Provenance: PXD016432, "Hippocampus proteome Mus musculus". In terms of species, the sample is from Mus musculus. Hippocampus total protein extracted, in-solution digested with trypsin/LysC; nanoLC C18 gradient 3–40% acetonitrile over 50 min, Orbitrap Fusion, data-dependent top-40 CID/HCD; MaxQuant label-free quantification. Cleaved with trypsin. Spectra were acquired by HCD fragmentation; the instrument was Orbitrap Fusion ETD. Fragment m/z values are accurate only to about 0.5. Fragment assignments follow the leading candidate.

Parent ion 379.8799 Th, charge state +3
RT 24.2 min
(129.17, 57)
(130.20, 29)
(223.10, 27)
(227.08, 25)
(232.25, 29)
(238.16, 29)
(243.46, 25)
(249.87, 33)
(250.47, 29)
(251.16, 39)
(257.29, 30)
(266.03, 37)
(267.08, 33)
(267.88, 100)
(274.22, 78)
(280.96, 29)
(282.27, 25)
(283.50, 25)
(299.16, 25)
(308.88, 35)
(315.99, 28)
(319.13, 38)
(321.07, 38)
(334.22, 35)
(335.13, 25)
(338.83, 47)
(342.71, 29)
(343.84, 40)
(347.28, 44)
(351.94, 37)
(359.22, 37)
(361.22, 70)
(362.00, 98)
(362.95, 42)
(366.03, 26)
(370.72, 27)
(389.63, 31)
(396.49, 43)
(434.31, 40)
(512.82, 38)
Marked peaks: 347.28 y3 | 257.29 b2 | 338.83 b5++ | 396.49 b6++ | 129.17 b2++ or y1-H2O
Interpretation: KQQYKDSLK
How sure: 85%
Could also be: none in contention
Mods: none; Precursor error: -1.0 ppm; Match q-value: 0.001; Protein match: Glutamate receptor ionotropic, NMDA 2B (Grin2b, Q01097); Protein positions: 1082-1090; Precursor neutral mass: 1136.618 Da